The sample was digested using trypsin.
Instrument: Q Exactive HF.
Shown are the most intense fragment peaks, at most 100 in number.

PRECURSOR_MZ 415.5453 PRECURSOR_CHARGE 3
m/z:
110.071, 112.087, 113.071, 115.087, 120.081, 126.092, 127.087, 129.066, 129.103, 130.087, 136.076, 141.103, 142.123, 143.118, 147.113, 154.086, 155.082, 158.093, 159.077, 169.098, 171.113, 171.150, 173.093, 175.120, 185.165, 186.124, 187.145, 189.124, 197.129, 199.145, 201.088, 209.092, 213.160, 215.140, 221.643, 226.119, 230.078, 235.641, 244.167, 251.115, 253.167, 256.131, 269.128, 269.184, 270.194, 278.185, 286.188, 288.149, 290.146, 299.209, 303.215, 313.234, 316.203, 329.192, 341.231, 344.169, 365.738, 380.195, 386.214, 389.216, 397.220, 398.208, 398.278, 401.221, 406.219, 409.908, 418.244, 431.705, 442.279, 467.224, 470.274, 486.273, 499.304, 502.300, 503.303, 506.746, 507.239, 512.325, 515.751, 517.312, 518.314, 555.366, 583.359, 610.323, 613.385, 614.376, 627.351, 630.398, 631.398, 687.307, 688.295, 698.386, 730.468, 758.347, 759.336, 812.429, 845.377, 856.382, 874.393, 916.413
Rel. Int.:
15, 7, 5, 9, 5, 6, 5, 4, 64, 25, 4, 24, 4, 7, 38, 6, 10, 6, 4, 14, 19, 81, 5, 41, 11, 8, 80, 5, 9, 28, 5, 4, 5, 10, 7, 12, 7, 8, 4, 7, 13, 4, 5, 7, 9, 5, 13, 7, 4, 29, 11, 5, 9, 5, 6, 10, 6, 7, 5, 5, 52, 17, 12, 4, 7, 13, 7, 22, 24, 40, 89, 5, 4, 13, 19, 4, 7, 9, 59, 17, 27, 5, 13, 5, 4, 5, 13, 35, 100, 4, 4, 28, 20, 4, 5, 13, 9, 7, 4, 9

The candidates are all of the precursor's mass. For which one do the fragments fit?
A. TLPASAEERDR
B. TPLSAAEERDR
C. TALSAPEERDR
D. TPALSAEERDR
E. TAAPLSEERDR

A fits best. Ion types: b and y; matched: 7 for A, 4 for B, 4 for C, 4 for D and 4 for E.

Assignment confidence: secure, 99%
Marked peaks: {"imm(R-NH3)": 112.087, "y1-NH3": 158.093, "y1": 175.120, "a2": 187.145, "b2-H2O": 197.129, "b2": 215.140, "internal PAS": 256.131, "y4++": 288.149, "y2": 290.146, "y9+++": 344.169, "y7++": 431.705, "y8++": 467.224, "y9-H2O++": 506.746, "y9-NH3++": 507.239, "y9++": 515.751, "y5-NH3": 687.307, "y6-NH3": 758.347, "y7-NH3": 845.377, "y8-NH3": 916.413}